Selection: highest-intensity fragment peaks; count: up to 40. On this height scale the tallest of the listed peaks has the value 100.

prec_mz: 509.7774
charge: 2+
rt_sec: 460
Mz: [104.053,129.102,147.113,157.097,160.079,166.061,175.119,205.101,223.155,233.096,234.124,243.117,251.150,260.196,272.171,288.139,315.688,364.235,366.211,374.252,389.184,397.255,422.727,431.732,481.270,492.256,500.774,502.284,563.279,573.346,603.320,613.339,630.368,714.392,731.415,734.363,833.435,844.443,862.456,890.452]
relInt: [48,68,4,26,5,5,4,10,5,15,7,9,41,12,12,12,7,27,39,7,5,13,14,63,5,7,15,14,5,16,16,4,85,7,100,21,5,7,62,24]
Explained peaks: 731.415 y7 | 630.368 y6 | 129.102 a2 | 431.732 y8++ | 862.456 y8 | 104.053 immonium M | 366.211 y7++ | 157.097 b2 | 573.346 y5 | 233.096 internal-MT | 500.774 precursor-H2O++ | 422.727 y8-H2O++ | 288.139 b3 | 205.101 internal-MT-CO | 374.252 y3 | 844.443 y8-H2O | 315.688 y6++ | 714.392 y7-NH3 | 389.184 b4 | 481.270 y9++ | 147.113 y1 | 613.339 y6-NH3
Candidate sequences:
  GVMTGAQARK (confidence 0.99)
PTMs: none
Calculated mass: 1017.5389 Da
Precursor mass error: +1.3 ppm
Matched intensity: 73%
Bonds covered: 7 of 9
Protein: Small ribosomal subunit protein uS8 (rpsH, B2UQM4)
Protein positions: 112-121
Taxon: Akkermansia muciniphila
Residues the ladder does not order: A6-Q7, A8-R9

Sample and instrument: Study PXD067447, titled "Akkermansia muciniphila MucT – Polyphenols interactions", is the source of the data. Organism of origin: Akkermansia muciniphila ATCC BAA-835. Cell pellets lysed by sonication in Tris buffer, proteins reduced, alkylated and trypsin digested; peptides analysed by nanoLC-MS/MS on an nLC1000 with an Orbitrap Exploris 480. The protein sample was treated with trypsin for digestion. Instrument: Orbitrap Exploris 480 (fragmentation by HCD).